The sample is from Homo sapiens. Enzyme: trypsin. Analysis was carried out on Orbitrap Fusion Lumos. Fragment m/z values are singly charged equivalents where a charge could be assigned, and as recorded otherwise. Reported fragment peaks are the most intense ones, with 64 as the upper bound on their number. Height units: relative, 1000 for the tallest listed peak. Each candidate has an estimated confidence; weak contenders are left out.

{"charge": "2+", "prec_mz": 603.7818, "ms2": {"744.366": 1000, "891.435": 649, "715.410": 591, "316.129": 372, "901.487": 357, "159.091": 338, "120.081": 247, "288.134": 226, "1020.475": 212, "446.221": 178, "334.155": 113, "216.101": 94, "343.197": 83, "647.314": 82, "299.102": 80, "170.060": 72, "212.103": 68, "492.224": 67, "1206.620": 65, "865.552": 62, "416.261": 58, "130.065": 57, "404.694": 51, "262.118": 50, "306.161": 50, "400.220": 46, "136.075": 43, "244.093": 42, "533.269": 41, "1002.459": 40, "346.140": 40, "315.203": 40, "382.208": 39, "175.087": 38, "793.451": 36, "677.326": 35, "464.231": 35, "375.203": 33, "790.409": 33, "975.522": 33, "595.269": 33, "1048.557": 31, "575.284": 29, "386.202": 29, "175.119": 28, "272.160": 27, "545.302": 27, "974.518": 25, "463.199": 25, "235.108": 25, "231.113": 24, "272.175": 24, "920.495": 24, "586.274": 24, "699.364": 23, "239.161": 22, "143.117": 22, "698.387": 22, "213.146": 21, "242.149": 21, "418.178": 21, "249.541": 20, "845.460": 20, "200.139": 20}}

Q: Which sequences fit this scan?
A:
* WEFPNFNSR(+10.01) (confidence 99%)

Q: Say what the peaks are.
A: 744.37 [y6]; 891.44 [y7]; 316.13 [b2]; 159.09 [W immonium]; 120.08 [F immonium]; 288.13 [a2]; 1020.48 [y8]; 446.22 [y7^2]; 647.31 [y5]; 212.10 [internal-PN]; 262.12 [internal-NF]; 533.27 [y4]; 1002.46 [y8-H2O]; 595.27 [parent-NH3^2]; 386.20 [y3]; 272.16 [y2]; 463.20 [b3]

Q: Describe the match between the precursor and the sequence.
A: Calc. m/z 603.7819, error -0.2 ppm.

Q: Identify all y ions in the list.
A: y2, y3, y4, y5, y6, y7 and y8.

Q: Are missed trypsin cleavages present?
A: Missed sites: 0.